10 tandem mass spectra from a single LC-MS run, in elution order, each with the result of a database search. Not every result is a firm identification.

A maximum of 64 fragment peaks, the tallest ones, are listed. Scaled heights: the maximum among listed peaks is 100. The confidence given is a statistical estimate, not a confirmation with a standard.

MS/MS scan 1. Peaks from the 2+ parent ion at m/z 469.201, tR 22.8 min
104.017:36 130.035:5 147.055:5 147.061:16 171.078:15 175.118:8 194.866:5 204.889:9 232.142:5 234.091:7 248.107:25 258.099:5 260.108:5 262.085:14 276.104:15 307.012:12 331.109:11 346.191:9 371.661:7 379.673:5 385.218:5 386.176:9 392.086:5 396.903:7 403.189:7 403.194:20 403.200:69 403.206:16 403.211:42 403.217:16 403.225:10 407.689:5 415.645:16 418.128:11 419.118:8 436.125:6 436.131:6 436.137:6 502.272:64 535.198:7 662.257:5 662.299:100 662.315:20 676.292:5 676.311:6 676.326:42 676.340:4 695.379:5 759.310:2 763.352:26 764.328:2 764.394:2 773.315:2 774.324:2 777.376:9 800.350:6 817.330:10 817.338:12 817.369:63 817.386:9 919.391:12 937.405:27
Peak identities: a1 at 147.061 | y1 at 175.118 | y2 at 232.142 | a2 at 248.107 | b2 at 276.104 | y4-17 at 386.176 | y4 at 403.206 | b3-18 at 418.128 | b3 at 436.131 | y5 at 502.272 | b4 at 535.198 | y6 at 662.299 | y7 at 763.352
Candidate: C[Propionamide]TC[Carbamidomethyl]VGNGR
Match probability: 90%
Elemental formula: C34H60N14O13S2; Theoretical neutral mass: 936.3906 Da; Intensity explained: 33%

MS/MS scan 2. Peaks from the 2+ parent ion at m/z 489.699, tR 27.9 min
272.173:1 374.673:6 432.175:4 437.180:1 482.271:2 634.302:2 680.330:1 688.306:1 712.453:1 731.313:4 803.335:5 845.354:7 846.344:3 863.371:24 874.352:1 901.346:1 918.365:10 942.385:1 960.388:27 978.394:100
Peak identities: no assignments
Candidate: no peptide assigned

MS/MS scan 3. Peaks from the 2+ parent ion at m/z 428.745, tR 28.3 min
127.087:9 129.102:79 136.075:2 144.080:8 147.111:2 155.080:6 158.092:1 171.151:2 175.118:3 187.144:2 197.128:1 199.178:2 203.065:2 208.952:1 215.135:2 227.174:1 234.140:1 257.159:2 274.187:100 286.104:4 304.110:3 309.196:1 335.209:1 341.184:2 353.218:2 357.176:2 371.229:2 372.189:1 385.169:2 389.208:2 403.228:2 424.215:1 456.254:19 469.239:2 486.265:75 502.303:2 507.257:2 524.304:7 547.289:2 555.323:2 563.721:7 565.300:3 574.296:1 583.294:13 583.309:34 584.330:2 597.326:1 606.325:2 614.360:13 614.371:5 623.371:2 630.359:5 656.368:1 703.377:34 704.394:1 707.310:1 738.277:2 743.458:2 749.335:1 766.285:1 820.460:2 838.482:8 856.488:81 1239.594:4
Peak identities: y1-17 at 158.092 | y1 at 175.118 | y2-17 at 257.159 | y2 at 274.187 | KPD internal at 341.184 | b3-18 at 353.218 | b3 at 371.229 | y3-17 at 372.189 | y3 at 389.208 | y4-17 at 469.239 | y4 at 486.265 | b5-18 at 565.300 | b5 at 583.309 | y5-17 at 597.326 | y5 at 614.360 | precursor at 856.488
Candidate: [Formyl]-TIKPDVR
Match probability: 60%
Competing matches: T[Formyl]IKPDVR (prob. 30%)
Localization is not certain.

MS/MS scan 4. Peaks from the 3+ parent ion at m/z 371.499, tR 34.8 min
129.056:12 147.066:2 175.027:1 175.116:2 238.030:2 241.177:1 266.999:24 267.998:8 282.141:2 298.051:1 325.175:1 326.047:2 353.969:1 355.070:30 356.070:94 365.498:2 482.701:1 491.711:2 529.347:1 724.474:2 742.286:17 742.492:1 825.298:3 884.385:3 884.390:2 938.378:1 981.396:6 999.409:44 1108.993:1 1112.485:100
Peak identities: no assignments
Candidate: unidentified

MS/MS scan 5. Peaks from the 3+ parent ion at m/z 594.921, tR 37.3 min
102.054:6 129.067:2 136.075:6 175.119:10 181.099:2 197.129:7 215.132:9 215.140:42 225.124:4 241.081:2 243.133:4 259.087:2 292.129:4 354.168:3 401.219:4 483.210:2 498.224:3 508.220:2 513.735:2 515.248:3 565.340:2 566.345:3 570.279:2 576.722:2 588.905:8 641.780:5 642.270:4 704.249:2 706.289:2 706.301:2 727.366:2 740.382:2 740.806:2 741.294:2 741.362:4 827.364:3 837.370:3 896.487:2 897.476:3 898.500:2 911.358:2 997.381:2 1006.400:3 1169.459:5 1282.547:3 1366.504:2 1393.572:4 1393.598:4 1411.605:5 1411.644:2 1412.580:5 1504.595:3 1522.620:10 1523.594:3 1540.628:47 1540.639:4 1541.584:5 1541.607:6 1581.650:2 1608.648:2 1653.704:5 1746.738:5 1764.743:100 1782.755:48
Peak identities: no assignments
Candidate: no peptide assigned

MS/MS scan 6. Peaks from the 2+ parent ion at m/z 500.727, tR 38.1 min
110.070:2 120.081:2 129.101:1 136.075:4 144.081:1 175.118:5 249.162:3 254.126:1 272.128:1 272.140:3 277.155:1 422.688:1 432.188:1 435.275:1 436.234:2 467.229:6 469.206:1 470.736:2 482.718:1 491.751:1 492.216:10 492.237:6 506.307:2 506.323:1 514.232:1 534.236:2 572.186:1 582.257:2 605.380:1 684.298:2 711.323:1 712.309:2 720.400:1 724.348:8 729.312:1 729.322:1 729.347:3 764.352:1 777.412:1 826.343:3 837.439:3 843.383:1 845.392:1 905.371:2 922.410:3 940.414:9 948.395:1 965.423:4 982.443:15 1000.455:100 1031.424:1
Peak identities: no assignments
Candidate: unassigned

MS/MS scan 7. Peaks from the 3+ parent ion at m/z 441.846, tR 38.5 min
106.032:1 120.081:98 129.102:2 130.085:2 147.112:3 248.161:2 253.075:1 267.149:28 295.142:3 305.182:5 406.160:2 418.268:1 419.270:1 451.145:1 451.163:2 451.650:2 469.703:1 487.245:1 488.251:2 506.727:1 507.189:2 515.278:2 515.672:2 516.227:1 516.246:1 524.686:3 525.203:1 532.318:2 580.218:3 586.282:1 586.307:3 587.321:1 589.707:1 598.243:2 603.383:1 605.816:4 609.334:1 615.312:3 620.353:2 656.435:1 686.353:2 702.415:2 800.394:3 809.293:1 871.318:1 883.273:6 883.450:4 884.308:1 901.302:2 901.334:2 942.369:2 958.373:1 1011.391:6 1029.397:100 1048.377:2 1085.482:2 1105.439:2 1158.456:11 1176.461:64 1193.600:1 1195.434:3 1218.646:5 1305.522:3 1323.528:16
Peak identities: Imm-F at 120.081 | y1-18 at 129.102 | y1-17 at 130.085 | y1 at 147.112 | a2 at 267.149 | b2 at 295.142 | y5-18 at 507.189 | y5 at 525.203 | y11-17^2+ at 580.218 | y8 at 871.318 | y9 at 942.369 | y10-18 at 1011.391 | y10 at 1029.397 | y11-18 at 1158.456 | y11 at 1176.461 | precursor at 1323.528
Candidate: FFSASC[Carbamidomethyl]VPGADK, carrying a calcium ion in place of two protons (+37.947 Da) at an undetermined site
Match probability: 90%

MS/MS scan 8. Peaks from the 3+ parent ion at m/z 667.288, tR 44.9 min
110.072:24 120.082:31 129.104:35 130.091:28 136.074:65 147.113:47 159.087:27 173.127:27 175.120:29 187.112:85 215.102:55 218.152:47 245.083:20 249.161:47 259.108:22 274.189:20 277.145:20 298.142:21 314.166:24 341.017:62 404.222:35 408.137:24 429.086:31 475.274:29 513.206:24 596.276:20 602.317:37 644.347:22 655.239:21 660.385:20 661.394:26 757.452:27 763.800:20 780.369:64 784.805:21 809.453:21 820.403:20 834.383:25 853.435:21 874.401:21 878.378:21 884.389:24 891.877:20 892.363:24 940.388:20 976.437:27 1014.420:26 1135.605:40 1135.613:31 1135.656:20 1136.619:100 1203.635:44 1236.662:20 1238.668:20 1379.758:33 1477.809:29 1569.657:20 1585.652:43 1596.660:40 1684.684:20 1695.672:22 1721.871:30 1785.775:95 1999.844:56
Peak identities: y1-18 at 129.104 | y1 at 147.113 | b2 at 215.102 | y2 at 218.152 | b3-18 at 298.142 | y3 at 404.222 | y4 at 475.274 | y14-17^2+ at 784.805 | b8-18 at 853.435 | y16-18^2+ at 884.389 | y9 at 976.437 | y14 at 1585.652 | b15 at 1596.660 | y16 at 1785.775
Candidate: DVTVLQNTDGNNSEAWAK and a calcium ion in place of two protons (+37.947 Da), position not fixed by the fragments
Match probability: 40%

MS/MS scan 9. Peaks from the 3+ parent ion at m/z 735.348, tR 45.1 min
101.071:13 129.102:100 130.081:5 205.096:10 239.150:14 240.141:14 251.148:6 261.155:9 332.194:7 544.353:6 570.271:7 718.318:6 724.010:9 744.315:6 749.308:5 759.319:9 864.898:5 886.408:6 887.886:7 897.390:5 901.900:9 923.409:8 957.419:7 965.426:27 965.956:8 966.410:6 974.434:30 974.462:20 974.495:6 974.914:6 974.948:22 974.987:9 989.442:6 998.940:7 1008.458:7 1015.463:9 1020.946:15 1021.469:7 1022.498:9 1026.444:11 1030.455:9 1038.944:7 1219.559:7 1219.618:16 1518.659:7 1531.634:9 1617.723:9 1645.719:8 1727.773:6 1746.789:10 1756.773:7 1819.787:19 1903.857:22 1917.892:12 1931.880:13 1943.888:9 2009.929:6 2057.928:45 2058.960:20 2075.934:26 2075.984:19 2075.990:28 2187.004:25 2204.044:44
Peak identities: Imm-Q at 101.071 | y1-18 at 129.102 | b2-18 at 239.150 | y2 at 261.155 | y3 at 332.194 | y5 at 544.353 | y15-18^2+ at 864.898 | b9 at 923.409 | y18-17^2+ at 965.956 | y18^2+ at 974.462 | b19-17^2+ at 1020.946 | b10 at 1022.498 | y15 at 1746.789 | b16-17 at 1756.773 | b18 at 1943.888 | b19 at 2057.928 | y19-17 at 2058.960 | y19 at 2075.934 | precursor at 2204.044
Candidate: KQGGSQSSYVLQTEELVANK with a calcium ion in place of two protons (+37.947 Da) (unlocalised)
Match probability: 40%

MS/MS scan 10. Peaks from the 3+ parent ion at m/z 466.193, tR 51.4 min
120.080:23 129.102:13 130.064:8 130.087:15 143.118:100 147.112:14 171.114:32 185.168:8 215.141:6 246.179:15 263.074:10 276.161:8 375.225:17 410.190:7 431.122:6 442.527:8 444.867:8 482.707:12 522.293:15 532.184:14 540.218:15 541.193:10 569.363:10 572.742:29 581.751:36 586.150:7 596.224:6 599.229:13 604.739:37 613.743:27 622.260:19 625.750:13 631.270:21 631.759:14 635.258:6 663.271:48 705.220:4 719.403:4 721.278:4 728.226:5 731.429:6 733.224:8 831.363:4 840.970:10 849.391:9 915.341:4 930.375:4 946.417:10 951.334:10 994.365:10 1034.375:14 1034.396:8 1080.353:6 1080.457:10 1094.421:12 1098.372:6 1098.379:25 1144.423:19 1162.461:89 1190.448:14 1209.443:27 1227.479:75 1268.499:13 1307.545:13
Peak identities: Imm-F at 120.080 | y1-18 at 129.102 | y1-17 at 130.087 | a2 at 143.118 | y1 at 147.112 | b2 at 171.114 | y2 at 276.161 | y3 at 375.225 | precursor-64^3+ at 444.867 | y8^2+ at 482.707 | y4 at 522.293 | y9^2+ at 540.218 | b5 at 586.150 | y10-18^2+ at 604.739 | y10^2+ at 613.743 | y11^2+ at 663.271 | a6 at 705.220 | b6 at 733.224 | y8-18 at 946.417 | y10-17 at 1209.443 | y11-18 at 1307.545
Candidate: AVM[Oxidation]DDFAAFVEK + a calcium ion in place of two protons (+37.947 Da) (site open)
Match probability: 90%

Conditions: Species in the dataset: Pan troglodytes and Pongo pygmaeus. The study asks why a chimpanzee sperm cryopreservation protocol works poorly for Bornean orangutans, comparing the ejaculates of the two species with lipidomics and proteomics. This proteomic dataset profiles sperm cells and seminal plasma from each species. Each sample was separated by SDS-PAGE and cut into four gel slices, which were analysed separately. Sample details: material: seminal plasma. Digest: trypsin. Source instrument: Orbitrap Fusion.